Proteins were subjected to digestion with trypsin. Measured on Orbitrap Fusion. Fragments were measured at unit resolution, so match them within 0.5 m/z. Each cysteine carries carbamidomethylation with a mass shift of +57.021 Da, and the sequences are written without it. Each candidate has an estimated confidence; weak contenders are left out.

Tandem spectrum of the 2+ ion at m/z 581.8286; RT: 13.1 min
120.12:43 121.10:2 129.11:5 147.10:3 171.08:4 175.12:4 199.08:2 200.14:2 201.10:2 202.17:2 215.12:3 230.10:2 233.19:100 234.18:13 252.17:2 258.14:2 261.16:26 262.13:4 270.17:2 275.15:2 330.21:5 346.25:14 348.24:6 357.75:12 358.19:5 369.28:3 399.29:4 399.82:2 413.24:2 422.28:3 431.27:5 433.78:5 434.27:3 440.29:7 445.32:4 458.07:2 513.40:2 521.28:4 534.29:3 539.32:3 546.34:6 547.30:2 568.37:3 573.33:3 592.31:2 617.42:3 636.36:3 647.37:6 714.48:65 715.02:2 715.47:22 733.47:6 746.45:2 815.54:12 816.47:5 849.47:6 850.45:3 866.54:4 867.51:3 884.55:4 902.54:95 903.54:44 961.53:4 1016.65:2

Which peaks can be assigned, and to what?
y1+ +K at 147.10 | y2+ +Q at 275.15 | y3+ +A at 346.25 | y4+ +V at 445.32 | y7+ +PAT at 714.48 | y7++ at 357.75 | y8+ +T at 815.54 | y9+ +S at 902.54 | b2+ +FI at 261.16 | b3+ +S at 348.24 | b10+ at 1016.65 | y1-H2O+ at 129.11 | y2-NH3+ at 258.14 | y9-H2O+ at 884.55 | b3-H2O+ at 330.21 | b4-H2O+ at 431.27 | a2+ at 233.19 | y8+ M+1 at 816.47 | y9+ M+1 at 903.54

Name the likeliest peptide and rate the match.
1. FISTPATVAQK - 0.99

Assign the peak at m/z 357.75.
The signal at m/z 357.75 corresponds to y7++, namely the last 7 residues (PATVAQK), charge 2+.

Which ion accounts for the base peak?
The identity of the m/z 233.19 peak is a2+: the first 2 residues (FI), charge 1+, minus CO.

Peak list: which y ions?
y1, y2, y3, y4, y7, y8 and y9.

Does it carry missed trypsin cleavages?
Missed cleavages: none.